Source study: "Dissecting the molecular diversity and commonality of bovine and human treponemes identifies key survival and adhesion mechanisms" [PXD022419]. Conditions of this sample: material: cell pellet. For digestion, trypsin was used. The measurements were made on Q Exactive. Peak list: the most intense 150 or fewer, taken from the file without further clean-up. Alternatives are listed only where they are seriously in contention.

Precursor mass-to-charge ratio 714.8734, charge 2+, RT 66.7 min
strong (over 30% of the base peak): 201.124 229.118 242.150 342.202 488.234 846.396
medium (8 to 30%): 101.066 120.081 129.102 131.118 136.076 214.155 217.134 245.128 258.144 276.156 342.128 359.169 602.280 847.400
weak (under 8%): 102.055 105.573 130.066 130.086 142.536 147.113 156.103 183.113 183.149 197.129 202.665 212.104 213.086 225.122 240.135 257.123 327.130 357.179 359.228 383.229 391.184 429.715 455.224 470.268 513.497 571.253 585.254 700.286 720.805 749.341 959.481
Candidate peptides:
* DLLQIPFNPDEK (prob. 99%)
Modifications: none; Error: +1.8 ppm; Intensity explained: 87%; Cleavages seen: 10 of 11; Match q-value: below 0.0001; Source protein: Asparagine synthetase domain-containing protein (FUT82_08570, A0A0B7GPN4); Residues: 452-463; Measured neutral mass: 1427.732 Da
What each peak is: 102.06 imm. E, 120.08 imm. F, 129.10 y1-H2O, 130.09 y1-NH3, 147.11 y1, 201.12 a2, 212.10 internal NP, 213.09 internal PD, 214.16 internal LQ-CO, 217.13 internal PF-CO, 229.12 b2, 242.15 internal LQ, 245.13 internal PF, 258.14 y2-H2O, 276.16 y2, 327.13 internal NPD, 342.13 internal PDE, 342.20 b3, 359.17 internal PFN, 391.18 y3, 470.27 b4, 488.23 y4, 571.25 internal PFNPD, 585.25 y5-NH3, 602.28 y5, 749.34 y6, 846.40 y7, 847.40 y7 isotope, 959.48 y8